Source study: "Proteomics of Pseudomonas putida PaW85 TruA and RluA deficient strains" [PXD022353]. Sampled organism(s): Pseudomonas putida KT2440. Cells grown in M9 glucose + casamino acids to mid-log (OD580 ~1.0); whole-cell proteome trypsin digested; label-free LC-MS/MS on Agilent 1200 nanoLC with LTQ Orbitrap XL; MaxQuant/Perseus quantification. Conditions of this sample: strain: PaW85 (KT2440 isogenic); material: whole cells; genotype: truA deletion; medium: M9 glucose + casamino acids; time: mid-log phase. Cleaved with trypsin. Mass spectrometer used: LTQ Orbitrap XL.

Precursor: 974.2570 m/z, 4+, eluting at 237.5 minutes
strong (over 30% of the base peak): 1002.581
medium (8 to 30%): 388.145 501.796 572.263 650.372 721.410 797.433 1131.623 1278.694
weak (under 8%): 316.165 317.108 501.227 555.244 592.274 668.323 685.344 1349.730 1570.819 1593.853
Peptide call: NSDALALIDESTVKLPYEQVNPFAFEPAIAPHVAAR (prob. 90%)
Modifications: none | Calculated monoisotopic mass: 3893.0000 Da | Precursor error: -0.3 ppm | Explained intensity: 100% | Bonds covered: 13 of 35 | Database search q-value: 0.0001 | Protein match: ATP-dependent dethiobiotin synthetase BioD (bioD, Q88QW8) | Species: Pseudomonas putida | Precursor neutral mass: 3892.999 Da | Residues the ladder does not order: N1-D3, I8-L15, P16-N21, P22-F23, P27-I29, P31-R36
Annotated peaks: 650.372: y6, 721.410: y7, 1002.581: y10, 501.796: y10²⁺, 1131.623: y11, 1278.694: y12, 1349.730: y13, 1593.853: y15, 797.433: y15²⁺, 317.108: b3, 388.145: b4, 501.227: b5, 572.263: b6, 685.344: b7, 1570.819: b15, 555.244: b6-NH3, 668.323: b7-NH3, 316.165: internal PFA, 592.274: internal PFAFE